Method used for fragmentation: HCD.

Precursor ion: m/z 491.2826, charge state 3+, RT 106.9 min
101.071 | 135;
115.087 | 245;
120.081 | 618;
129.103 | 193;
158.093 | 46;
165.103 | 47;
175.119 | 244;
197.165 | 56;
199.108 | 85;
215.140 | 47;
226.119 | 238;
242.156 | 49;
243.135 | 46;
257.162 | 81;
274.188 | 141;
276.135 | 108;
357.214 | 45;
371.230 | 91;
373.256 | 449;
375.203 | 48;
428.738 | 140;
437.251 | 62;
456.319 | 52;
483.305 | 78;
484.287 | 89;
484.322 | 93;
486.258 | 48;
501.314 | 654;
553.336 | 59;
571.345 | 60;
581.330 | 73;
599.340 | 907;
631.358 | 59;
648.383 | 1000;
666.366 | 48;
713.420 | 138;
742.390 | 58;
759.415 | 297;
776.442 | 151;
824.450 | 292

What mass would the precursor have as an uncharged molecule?
By the relation M = (m/z − 1.00728) × 3, M is 1470.826 Da.

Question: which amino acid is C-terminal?
Arginine (R).

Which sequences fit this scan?
KIEIDPQFQVVR - confident, 99%

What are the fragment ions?
101.071 -> immonium Q | 120.081 -> immonium F | 158.093 -> y1-NH3 | 175.119 -> y1 | 215.140 -> IE-CO internal | 226.119 -> PQ internal | 243.135 -> IE internal | 257.162 -> y2-NH3 | 274.188 -> y2 | 276.135 -> QF internal | 371.230 -> b3 | 373.256 -> y3 | 375.203 -> FQV internal | 428.738 -> y7-NH3 2+ | 437.251 -> y7 2+ | 483.305 -> y4-H2O | 484.287 -> y4-NH3 | 501.314 -> y4 | 571.345 -> a5 | 581.330 -> b5-H2O | 599.340 -> b5 | 631.358 -> y5-NH3 | 648.383 -> y5 | 759.415 -> y6-NH3 | 776.442 -> y6 | 824.450 -> b7

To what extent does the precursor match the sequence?
The calculated m/z equals 491.2804; accordingly, the error equals +4.4 ppm.

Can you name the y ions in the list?
y1, y2, y3, y4, y5, y6 and y7.

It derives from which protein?
Keratin, type II cytoskeletal 78 (KRT78, Q8N1N4), residues 97 to 108.

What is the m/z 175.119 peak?
That peak, m/z 175.119, is y1: the last residue (R), charge 1+.